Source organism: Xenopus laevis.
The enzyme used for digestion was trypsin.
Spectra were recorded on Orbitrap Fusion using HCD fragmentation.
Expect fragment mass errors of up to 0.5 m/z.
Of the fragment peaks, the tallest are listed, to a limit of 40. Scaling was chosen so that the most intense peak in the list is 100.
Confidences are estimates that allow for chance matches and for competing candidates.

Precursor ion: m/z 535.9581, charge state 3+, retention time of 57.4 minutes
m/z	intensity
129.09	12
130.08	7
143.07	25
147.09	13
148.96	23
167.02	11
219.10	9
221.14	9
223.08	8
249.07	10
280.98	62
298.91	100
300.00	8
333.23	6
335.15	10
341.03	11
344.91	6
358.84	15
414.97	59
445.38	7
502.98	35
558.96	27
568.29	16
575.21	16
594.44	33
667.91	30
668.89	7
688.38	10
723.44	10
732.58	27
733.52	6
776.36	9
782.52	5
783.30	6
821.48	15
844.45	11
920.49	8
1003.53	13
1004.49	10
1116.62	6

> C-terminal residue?
That is lysine (K).

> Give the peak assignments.
147.09 y1 +K, 335.15 y3 +TS, 776.36 y7, 445.38 y8++ +I, 1003.53 y9 +N, 1116.62 y10 +L, 558.96 y10++, 594.44 y11++ +A, 667.91 y12++ +F, 732.58 y13++ +E, 143.07 b2 +AA, 129.09 y1-H2O, 723.44 y13-H2O++, 575.21 a6, 1004.49 y9 isotope

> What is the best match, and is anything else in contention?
{"AAEFALNILRGDTSK": 0.99}

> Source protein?
Interferon-inducible double-stranded RNA-dependent protein kinase activator A homolog A (prkra-a, Q7ZYA5), residues 88 to 102; it is shared, with other genes numbering 1.

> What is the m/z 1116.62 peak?
Assignment for m/z 1116.62: y10, i.e. the last 10 residues (LNILRGDTSK), charge 1+.